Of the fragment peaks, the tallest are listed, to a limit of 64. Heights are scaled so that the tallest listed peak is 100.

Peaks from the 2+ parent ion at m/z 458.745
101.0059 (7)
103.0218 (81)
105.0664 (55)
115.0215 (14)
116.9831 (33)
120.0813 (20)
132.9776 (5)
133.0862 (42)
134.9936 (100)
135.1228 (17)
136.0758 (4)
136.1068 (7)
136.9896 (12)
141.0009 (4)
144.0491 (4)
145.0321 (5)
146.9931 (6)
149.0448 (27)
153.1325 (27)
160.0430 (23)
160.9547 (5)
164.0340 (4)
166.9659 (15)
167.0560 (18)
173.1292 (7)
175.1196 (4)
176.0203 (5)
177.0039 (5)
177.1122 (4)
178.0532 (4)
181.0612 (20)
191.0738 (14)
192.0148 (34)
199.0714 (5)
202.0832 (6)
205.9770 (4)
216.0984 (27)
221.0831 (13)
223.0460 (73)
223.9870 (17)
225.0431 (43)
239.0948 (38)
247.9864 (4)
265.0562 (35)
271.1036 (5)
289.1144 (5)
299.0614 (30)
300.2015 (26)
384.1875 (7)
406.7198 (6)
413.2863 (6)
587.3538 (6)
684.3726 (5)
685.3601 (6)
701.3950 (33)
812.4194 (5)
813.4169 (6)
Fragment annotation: 701.3950 [y6], 216.0984 [b2], 153.1325 [y1], 300.2015 [y2], 120.0813 [F immonium], 135.1228 [y1-18], 136.1068 [y1-17], 587.3538 [y5], 413.2863 [y3], 406.7198 [y7-17^2], 812.4194 [y7-17], 684.3726 [y6-17], 199.0714 [b2-17]
Candidate: SQNSSLFK[+6.0201], 99%
Formula: C33[13C]6H63N11O14 | Intensity explained: 18% | Bond coverage: 5 of 7 | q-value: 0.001 | Source protein: Probable helicase senataxin (Setx, A2AKX3) | Protein's organism: Mus musculus | Residues the ladder does not order: S1-Q2

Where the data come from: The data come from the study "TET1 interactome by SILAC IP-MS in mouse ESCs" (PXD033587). Species of origin: Mus musculus. Experimental condition: material: embryonic stem cells; silac mix: Tet1 FLAG IP (light) vs empty vector IP (heavy). The digesting enzyme was trypsin. Fragmentation by HCD; spectra measured on LTQ Orbitrap Velos.